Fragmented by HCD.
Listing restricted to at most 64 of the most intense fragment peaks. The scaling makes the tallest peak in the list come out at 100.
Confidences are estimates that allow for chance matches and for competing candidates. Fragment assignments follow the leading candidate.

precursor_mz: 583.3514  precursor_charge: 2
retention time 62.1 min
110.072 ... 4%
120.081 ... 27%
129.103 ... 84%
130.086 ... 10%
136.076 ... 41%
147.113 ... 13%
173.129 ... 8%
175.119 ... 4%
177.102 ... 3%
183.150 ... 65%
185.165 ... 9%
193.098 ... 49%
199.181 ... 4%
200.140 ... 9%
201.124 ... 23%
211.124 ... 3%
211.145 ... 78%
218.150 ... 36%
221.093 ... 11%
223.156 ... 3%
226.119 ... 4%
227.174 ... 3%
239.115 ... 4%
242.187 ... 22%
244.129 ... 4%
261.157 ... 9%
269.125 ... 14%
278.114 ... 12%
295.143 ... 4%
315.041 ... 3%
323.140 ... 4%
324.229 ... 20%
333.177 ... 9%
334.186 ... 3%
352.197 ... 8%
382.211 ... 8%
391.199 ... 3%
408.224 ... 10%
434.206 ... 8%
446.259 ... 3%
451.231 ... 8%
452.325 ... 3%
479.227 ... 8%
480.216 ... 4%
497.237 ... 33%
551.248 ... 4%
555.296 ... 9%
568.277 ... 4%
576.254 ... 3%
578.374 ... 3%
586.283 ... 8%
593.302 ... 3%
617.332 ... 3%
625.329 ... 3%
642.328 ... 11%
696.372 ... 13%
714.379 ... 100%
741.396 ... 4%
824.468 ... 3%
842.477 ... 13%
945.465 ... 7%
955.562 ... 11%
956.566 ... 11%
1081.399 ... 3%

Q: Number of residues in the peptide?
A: It contains 11 residues.

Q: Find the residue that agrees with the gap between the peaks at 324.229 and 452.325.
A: Peak-to-peak difference 128.096; matches lysine (K), residue mass 128.095.

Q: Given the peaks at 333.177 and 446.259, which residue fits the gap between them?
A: Gap of 113.082 observed, consistent with residue mass 113.084 for leucine or isoleucine (L/I).

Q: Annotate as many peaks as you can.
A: y1-H2O 129.103, y1-NH3 130.086, y1 147.113, a2 183.150, internal LL-CO 199.181, y2-H2O 200.140, y2-NH3 201.124, b2 211.145, y2 218.150, internal LL 227.174, internal LK 242.187, internal PGN 269.125, b3 324.229, y3 333.177, internal PGNL 382.211, y4 446.259, b4 452.325, internal PGNLD 497.237, internal PGNLDA 568.277, y6 617.332, y7-H2O 696.372, y7 714.379, y8-H2O 824.468, y8 842.477, y9 955.562, y9 isotope 956.566

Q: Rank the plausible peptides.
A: PLLKPGNLDAK - almost certain, 99%

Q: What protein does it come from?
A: Protein Smaug homolog 1 (SAMD4A, Q9UPU9), residues 88 to 98.